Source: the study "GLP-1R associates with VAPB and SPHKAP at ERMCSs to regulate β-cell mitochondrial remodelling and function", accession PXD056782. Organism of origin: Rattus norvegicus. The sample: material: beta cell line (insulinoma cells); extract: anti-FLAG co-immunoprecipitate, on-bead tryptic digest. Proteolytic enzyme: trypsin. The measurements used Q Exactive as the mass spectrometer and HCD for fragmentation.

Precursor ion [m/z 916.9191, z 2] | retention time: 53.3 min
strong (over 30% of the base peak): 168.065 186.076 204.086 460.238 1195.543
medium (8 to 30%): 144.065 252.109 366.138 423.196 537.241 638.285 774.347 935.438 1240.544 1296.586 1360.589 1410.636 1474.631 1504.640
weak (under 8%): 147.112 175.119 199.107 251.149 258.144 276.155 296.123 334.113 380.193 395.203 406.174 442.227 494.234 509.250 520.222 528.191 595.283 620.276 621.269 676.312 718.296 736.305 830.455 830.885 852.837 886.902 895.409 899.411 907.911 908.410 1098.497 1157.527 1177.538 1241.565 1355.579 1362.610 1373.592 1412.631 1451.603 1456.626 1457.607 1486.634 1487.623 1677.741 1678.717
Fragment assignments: [(147.112, "y1 +K"), (276.155, "y2 +E"), (460.238, "y4 +PS"), (676.312, "y6 +SE"), (935.438, "y9 +GTT"), (1098.497, "y10 +Y"), (1195.543, "y11 +P"), (1296.586, "y12 +T"), (1410.636, "y13 +N"), (774.347, "y14++ +H"), (830.885, "y15++ +L"), (423.196, "b3 +(carb)-ELH"), (537.241, "b4 +N"), (638.285, "b5 +T"), (1157.527, "b10"), (1373.592, "b12 +SE"), (442.227, "y4-H2O"), (1177.538, "y11-H2O"), (520.222, "b4-NH3"), (620.276, "b5-H2O"), (621.269, "b5-NH3"), (1355.579, "b12-H2O"), (258.144, "a2"), (395.203, "a3"), (907.911, "parent-H2O++"), (908.410, "parent-NH3++")]
Assignment: (carb)-ELHNTPYGTTSEPSEK
Est. probability: 85%
Precursor mass error: +0.7 ppm
Explained intensity: 38%
Species: Rattus norvegicus
Observed mass: 1831.824 Da